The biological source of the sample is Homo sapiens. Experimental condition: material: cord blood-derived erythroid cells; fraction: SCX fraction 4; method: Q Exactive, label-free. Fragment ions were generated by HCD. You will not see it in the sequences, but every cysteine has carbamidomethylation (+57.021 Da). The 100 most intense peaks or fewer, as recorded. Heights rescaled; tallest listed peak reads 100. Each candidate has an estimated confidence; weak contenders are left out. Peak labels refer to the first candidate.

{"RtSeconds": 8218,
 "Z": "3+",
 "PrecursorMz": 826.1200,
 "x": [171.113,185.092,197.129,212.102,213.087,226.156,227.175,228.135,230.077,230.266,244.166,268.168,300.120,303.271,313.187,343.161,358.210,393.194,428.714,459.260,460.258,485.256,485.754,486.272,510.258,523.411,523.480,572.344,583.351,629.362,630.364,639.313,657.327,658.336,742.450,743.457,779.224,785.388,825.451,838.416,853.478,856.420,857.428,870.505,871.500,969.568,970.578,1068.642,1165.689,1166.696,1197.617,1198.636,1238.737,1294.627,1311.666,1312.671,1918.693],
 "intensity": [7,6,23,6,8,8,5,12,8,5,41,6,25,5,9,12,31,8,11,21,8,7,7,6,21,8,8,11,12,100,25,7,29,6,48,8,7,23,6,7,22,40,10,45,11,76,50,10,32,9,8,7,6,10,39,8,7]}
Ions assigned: int LG (171.113) | a(2)+ (185.092) | int PV (197.129) | int NP (212.102) | b(2)+ (213.087) | y(2)-H2O+ (226.156) | int IL (227.175) | int VQ (228.135) | int DN (230.077) | y(2)+ (244.166) | b(3)+ (300.120) | int QAI (313.187) | int LDN (343.161) | y(3)+ (358.210) | y(4)+ (459.260) | int LFQA (460.258) | int PLFQ (486.272) | b(5)+ (510.258) | y(5)+ (572.344) | y(11)++ (583.351) | y(6)+ (629.362) | y(6)+ M+1 (630.364) | b(6)-H2O+ (639.313) | b(6)+ (657.327) | b(6)+ M+1 (658.336) | y(7)+ (742.450) | y(7)+ M+1 (743.457) | b(7)+ (785.388) | b(8)-H2O+ (838.416) | y(8)-NH3+ (853.478) | b(8)+ (856.420) | b(8)+ M+1 (857.428) | y(8)+ (870.505) | y(9)+ (969.568) | y(9)+ M+1 (970.578) | y(10)+ (1068.642) | y(11)+ (1165.689) | y(11)+ M+1 (1166.696) | b(11)+ (1197.617) | b(12)-NH3+ (1294.627) | b(12)+ (1311.666) | b(12)+ M+1 (1312.671)
Hits:
1) PDSPLFQAILDNPVVQLGLTNPK (0.99)
Formula: C113H182N28O34 | Share of listed intensity explained: 89% | Backbone bonds with an ion: 17 of 22 | Protein: Ubiquitin-associated domain-containing protein 1 (UBAC1, Q9BSL1) | Position in protein: 342-364 | Species: Homo sapiens | Observed mass: 2475.338 Da | Residues whose order the peaks leave open: P1-D2, P4-L5, I9-D11, P22-K23